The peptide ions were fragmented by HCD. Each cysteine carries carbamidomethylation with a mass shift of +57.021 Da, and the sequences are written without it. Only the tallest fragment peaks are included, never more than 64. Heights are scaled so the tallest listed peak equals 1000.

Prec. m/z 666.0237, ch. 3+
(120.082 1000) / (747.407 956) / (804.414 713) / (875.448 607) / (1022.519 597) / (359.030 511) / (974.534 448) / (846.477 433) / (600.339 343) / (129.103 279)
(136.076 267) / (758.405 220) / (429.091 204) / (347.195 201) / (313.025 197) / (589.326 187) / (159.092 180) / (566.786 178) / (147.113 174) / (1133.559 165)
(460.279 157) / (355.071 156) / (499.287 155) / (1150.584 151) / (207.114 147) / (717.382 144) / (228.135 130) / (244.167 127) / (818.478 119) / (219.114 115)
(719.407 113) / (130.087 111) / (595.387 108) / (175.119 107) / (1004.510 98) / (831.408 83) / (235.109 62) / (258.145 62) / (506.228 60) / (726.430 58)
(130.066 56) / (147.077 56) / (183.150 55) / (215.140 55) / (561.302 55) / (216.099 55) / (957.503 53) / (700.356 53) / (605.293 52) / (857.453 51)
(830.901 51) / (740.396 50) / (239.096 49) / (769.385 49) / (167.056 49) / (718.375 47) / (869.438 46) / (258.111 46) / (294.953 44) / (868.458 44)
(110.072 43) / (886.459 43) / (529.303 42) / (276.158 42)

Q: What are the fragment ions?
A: y1 +K 147.11, y2 +E 276.16, y3 +A 347.20, y4 +L 460.28, y5 +E 589.33, y6 +Q 717.38, y7 +S 804.41, y8 +A 875.45, y9 +F 1022.52, y10 +Q 1150.58, b5 529.30, b6 +A 600.34, b7 +F 747.41, b8 +V 846.48, b9 +Q 974.53, b10++ +F 561.30, y1-H2O 129.10, y1-NH3 130.09, y2-H2O 258.15, y6-NH3 700.36, y9-H2O 1004.51, y10-NH3 1133.56, y10-H2O++ 566.79, b9-NH3 957.50, a7 719.41, a8 818.48, int. IT 215.14, int. SQ 216.10, int. AF 219.11, int. VQ 228.14, int. QE 258.11, immonium F 120.08

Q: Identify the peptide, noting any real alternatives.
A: KITGEAFVQFASQELAEK
Estimated confidence: 99%
Could also be: none close

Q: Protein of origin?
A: Heterogeneous nuclear ribonucleoprotein F (HNRNPF, P52597), residues 150 to 167.

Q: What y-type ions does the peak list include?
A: y1, y2, y3, y4, y5, y6, y7, y8, y9 and y10.